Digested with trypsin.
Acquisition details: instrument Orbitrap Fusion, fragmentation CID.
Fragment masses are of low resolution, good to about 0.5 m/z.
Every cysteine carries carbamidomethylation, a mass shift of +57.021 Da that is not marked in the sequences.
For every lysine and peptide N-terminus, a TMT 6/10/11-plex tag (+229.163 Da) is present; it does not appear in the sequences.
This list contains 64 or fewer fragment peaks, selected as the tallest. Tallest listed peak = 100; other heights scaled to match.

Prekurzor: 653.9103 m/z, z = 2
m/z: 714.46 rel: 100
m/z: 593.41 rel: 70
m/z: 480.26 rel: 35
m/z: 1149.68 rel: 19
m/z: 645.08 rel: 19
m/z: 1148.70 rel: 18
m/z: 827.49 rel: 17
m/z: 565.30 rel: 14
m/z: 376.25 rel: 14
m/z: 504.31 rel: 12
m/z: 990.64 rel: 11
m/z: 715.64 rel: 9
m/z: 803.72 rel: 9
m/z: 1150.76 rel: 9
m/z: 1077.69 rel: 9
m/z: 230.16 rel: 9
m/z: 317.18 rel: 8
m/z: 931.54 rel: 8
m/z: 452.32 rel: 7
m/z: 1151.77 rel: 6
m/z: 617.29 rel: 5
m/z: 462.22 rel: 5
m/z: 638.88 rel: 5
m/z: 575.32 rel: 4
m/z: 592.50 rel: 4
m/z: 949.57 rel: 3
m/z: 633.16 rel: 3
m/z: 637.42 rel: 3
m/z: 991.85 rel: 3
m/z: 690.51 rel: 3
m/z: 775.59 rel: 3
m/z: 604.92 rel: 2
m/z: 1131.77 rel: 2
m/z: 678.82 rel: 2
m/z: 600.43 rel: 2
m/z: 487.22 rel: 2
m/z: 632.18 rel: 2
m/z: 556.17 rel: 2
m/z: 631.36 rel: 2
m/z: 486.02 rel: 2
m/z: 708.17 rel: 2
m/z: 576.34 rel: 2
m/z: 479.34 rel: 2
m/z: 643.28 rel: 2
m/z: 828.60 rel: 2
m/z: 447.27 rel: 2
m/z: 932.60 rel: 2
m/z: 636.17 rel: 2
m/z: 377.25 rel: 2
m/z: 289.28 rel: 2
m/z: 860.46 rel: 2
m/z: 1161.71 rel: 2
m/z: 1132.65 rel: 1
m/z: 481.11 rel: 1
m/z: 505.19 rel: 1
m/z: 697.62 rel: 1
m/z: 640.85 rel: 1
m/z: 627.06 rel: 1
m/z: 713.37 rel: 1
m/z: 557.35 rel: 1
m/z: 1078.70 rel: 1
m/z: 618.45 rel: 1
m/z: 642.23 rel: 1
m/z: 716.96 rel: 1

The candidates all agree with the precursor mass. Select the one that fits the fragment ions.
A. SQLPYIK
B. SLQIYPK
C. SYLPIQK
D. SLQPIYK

Candidate C.

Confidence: 0.99
Peaks accounted for: 317.18 -> b1 | 376.25 -> y1 | 377.25 -> y1 13C | 452.32 -> a2 | 462.22 -> b2-H2O | 480.26 -> b2 | 481.11 -> b2 13C | 504.31 -> y2 | 505.19 -> y2 13C | 565.30 -> a3 | 575.32 -> b3-H2O | 593.41 -> b3 | 600.43 -> y3-NH3 | 617.29 -> y3 | 618.45 -> y3 13C | 645.08 -> prec-H2O++ | 690.51 -> b4 | 714.46 -> y4 | 715.64 -> y4 13C | 827.49 -> y5 | 828.60 -> y5 13C | 931.54 -> b6 | 932.60 -> b6 13C | 990.64 -> y6